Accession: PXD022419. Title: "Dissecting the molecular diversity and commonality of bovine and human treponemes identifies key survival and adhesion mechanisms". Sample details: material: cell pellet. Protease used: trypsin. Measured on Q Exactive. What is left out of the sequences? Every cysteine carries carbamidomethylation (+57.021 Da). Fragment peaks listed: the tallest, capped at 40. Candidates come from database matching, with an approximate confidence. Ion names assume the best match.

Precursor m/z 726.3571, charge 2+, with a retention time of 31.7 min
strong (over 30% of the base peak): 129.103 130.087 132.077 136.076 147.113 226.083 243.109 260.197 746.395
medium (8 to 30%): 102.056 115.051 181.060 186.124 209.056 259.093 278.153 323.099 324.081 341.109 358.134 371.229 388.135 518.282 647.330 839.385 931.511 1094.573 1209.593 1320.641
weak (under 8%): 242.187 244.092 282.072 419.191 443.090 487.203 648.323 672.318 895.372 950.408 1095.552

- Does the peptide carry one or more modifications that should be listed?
  No modification to report.

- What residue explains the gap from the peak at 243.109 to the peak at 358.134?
  Delta = 115.025; match: aspartate (D) (residue mass 115.027).

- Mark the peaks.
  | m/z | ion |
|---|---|
| 102.056 | E immonium |
| 129.103 | y1-18 |
| 130.087 | y1-17 |
| 136.076 | Y immonium |
| 147.113 | y1 |
| 186.124 | internal GK |
| 226.083 | b2-17 |
| 242.187 | y2-18 |
| 243.109 | b2 |
| 244.092 | internal QD |
| 259.093 | internal EE |
| 260.197 | y2 |
| 341.109 | b3-17 |
| 358.134 | b3 |
| 371.229 | y3-18 |
| 388.135 | internal EEE |
| 487.203 | internal VEEE |
| 518.282 | y4 |
| 647.330 | y5 |
| 746.395 | y6 |
| 931.511 | y8 |
| 1094.573 | y9 |
| 1209.593 | y10 |
| 1320.641 | y11-17 |

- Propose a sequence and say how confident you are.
  NQDYGKVEEEIK (99%)

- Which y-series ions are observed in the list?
  y1, y2, y4, y5, y6, y8, y9 and y10.